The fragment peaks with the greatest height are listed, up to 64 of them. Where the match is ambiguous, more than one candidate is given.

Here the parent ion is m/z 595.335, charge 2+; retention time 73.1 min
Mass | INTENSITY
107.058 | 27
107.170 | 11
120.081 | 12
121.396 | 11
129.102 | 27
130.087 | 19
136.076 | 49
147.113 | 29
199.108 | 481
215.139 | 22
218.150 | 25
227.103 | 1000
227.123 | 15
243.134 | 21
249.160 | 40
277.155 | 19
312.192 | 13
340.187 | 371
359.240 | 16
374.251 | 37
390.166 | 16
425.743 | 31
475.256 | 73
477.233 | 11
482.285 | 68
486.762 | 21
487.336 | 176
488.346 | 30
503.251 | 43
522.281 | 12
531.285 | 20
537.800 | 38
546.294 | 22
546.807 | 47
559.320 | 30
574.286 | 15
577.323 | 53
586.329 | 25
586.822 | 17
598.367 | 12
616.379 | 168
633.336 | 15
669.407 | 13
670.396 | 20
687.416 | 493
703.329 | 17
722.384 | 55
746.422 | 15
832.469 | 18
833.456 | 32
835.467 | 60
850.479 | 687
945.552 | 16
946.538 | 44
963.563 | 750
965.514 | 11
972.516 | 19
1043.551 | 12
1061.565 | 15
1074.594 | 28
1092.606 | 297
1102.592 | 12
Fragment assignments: 147.113: y1; 218.150: y2; 374.251: y3; 487.336: y4; 616.379: y5; 687.416: y6; 850.479: y7; 425.743: y7++; 963.563: y8; 482.285: y8++; 1092.606: y9; 546.807: y9++; 227.103: b2; 340.187: b3; 503.251: b4; 574.286: b5; 703.329: b6; 972.516: b8; 486.762: b8++; 1043.551: b9; 522.281: b9++; 129.102: y1-H2O; 130.087: y1-NH3; 598.367: y5-H2O; 669.407: y6-H2O; 670.396: y6-NH3; 832.469: y7-H2O; 833.456: y7-NH3; 945.552: y8-H2O; 946.538: y8-NH3; 1074.594: y9-H2O; 537.800: y9-H2O++; 199.108: a2; 312.192: a3; 475.256: a4; 546.294: a5; 586.329: parent-H2O++; 586.822: parent-NH3++; 215.139: internal EL-CO; 243.134: internal EL; 249.160: internal LY-CO; 277.155: internal LY; 477.233: internal ELYA; 136.076: immonium Y
Ranked matches:
* PELYAELRAK: 99%
Modifications: none
Calculated mass: 1188.6503 Da
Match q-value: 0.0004
From protein: Creatine kinase B-type (Ckb, Q04447)
Observed mass: 1188.655 Da

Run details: Sampled organism(s): Mus musculus. Conditions of this sample: strain: C57BL/10J; extract: SDS lysate, MED FASP LysC and trypsin digest. Proteins were subjected to digestion with trypsin. Data were collected with HCD fragmentation on Q Exactive HF.